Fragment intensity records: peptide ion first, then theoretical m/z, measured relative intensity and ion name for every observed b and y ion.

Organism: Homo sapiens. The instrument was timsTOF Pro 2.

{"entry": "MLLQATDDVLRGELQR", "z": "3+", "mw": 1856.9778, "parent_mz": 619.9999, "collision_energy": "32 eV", "mz": [245.132,416.262,436.259,485.793,486.274,543.307,557.312,600.820,602.326,651.344,686.863,750.892,807.434,863.976,970.579], "abundance": [45,76,100,59,11,93,32,48,12,11,47,86,80,64,26], "annotation": ["b2","y3","y7(2+)","y8(2+)","b4","y9(2+)","b5","y10(2+)","y5","y11(2+)","y12(2+)","y13(2+)","y14(2+)","y15(2+)","y8"]}

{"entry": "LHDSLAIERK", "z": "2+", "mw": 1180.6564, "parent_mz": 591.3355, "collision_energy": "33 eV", "mz": [251.150,366.177,432.257,545.341,566.293,616.378,637.330,729.462,750.414,816.494,931.521,1068.580], "abundance": [77,13,57,58,36,29,14,58,51,83,100,36], "annotation": ["b2","b3","y3","y4","b5","y5","b6","y6","b7","y7","y8","y9"]}

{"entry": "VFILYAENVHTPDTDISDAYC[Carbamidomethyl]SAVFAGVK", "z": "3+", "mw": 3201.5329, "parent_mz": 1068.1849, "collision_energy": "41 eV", "mz": [247.144,360.228,374.240,473.312,521.308,551.273,586.792,620.377,636.376,644.306,687.822,691.414,707.413,778.446,836.455,858.417,914.959,938.476,958.441,958.475,1015.989,1049.567,1051.507,1077.494,1101.540,1127.028,1172.577,1186.625,1213.054,1284.090,1292.089,1365.621,1374.636,1422.163,1450.676,1479.187,1487.720], "abundance": [34,52,14,69,65,32,12,41,13,58,44,58,28,27,26,60,34,60,12,100,18,67,64,25,60,31,39,45,64,54,39,35,45,53,42,28,49], "annotation": ["b2","b3","y4","b4","y5","y10(2+)","y11(2+)","y6","b5","y12(2+)","y13(2+)","y7","b6","y8","b7","b15(2+)","b16(2+)","y9","y18(2+)","b17(2+)","b18(2+)","b9","b19(2+)","y20(2+)","y10","y21(2+)","y11","b10","b21(2+)","y24(2+)","b23(2+)","y25(2+)","y13","y26(2+)","b26(2+)","b27(2+)","y14"]}

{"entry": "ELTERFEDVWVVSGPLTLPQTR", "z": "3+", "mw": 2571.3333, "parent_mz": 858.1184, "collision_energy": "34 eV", "mz": [463.277,491.788,501.278,535.304,560.269,584.838,614.362,653.309,702.843,715.410,752.378,795.894,925.547,982.568,1119.532,1168.668,1305.611,1404.679], "abundance": [100,23,11,37,9,9,26,91,45,38,38,54,24,32,40,51,50,20], "annotation": ["y8(2+)","y9(2+)","y4","y10(2+)","b9(2+)","y11(2+)","y5","b10(2+)","b11(2+)","y6","b12(2+)","b13(2+)","y8","y9","b9","y11","b10","b11"]}

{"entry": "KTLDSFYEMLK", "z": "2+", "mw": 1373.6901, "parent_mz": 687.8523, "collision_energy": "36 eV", "mz": [260.197,391.237,520.280,830.412,917.444,984.467,1032.471,1115.508,1246.602], "abundance": [100,63,63,24,27,27,68,63,95], "annotation": ["y2","y3","y4","y6","y7","b8","y8","b9","y10"]}

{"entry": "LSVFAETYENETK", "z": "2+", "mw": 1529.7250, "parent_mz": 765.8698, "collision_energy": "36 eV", "mz": [248.160,300.192,377.203,447.260,491.246,518.297,620.289,647.340,748.388,783.352,884.400,1013.442,1084.479,1154.536,1231.548,1330.616,1417.648], "abundance": [40,43,9,45,35,12,73,26,10,22,52,58,100,25,54,21,9], "annotation": ["y2","b3","y3","b4","y4","b5","y5","b6","b7","y6","y7","y8","y9","b10","y10","y11","y12"]}

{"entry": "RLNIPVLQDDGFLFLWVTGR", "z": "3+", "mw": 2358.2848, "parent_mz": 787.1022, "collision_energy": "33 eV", "mz": [333.188,384.235,403.766,432.257,439.748,496.290,497.319,582.822,611.333,618.336,684.867,693.441,731.420,741.409,777.391,806.525,814.943,871.485,878.488,934.583,964.525,991.572,1014.059,1138.641,1164.637,1195.662,1221.659,1368.727,1425.716,1481.811], "abundance": [26,8,19,36,39,46,100,31,37,98,27,42,36,8,15,7,16,18,29,7,18,37,30,8,29,7,29,61,15,18], "annotation": ["y3","b3","b7(2+)","y4","y7(2+)","y8(2+)","b4","b10(2+)","b11(2+)","y5","b12(2+)","b6","y6","b13(2+)","y13(2+)","b7","b14(2+)","b15(2+)","y7","b8","b16(2+)","y8","b17(2+)","y9","b10","y10","b11","b12","y12","b13"]}